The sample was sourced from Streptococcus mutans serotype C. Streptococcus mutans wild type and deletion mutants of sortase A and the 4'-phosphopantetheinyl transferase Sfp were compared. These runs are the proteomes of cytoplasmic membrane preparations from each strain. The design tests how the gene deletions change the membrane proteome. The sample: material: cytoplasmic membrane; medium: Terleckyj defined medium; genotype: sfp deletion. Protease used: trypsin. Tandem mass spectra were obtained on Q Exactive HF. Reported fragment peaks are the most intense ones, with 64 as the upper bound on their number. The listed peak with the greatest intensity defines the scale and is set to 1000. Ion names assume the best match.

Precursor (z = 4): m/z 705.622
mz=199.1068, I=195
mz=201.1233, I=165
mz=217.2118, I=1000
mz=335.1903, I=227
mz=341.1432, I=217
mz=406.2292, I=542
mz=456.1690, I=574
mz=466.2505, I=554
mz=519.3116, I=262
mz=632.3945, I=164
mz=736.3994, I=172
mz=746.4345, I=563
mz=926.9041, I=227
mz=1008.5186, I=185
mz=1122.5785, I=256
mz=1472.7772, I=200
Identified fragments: y3 +STK (335.1903); y4 +A (406.2292); y5 +L (519.3116); y6 +L (632.3945); y7 +N (746.4345); y9 +DF (1008.5186); y10 +N (1122.5785); b13++ (736.3994); int. QPD (341.1432); int. PEND (456.1690)
Candidate peptides:
- KIVEGKQPDVFMVPENDFNLLASTK (highly likely)
Cleavages seen: 8 of 24 | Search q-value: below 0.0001 | Taxon: Streptococcus mutans | Neutral mass: 2818.459 Da